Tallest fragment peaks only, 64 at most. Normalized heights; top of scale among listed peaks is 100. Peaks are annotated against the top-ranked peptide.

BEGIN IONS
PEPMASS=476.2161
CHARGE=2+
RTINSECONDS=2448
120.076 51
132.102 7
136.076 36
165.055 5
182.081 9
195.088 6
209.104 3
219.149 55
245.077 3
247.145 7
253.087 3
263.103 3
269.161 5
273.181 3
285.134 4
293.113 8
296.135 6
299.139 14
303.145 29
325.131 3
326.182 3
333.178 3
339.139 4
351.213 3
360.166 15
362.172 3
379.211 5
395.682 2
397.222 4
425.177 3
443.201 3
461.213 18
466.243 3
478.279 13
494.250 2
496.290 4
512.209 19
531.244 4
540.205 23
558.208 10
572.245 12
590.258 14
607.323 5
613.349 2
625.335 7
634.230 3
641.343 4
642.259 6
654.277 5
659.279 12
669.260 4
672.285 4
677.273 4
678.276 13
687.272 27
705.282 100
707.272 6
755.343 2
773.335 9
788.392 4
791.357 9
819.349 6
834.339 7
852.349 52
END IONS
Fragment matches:
ion	m/z
y2	303.145
y3	360.166
y4	461.213
y5	590.258
y6	705.282
y7	852.349
b2	247.145
b3	362.172
y2-H2O	285.134
y4-H2O	443.201
y5-H2O	572.245
y6-H2O	687.272
y7-H2O	834.339
a2	219.149
int(GH)	195.088
int(DE)	245.077
int(FD)	263.103
int(TGH)	296.135
int(ETGH)	425.177
Peptide call: VFDETGHF [very high, 99%]
Modifications: none
Elemental formula: C44H58N10O14
Mass error: +4.5 ppm
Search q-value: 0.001
Source protein: Peptidylprolyl isomerase domain and WD repeat-containing protein 1 (PPWD1, Q96BP3)
Position in protein: 362-369

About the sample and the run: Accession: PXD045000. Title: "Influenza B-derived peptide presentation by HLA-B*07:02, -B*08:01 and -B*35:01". This sample is of Homo sapiens origin. The sample: strain: C1R.B*35:01; material: B-lymphoblastoid cells; genotype: transfected with HLA-B*35:01; treatment: uninfected; extract: HLA class I peptides immunopurified with W6/32 antibody; fraction: pool 6. Keep in mind that nobody digested this sample with a protease before measuring it. The mass spectrometer was Q Exactive.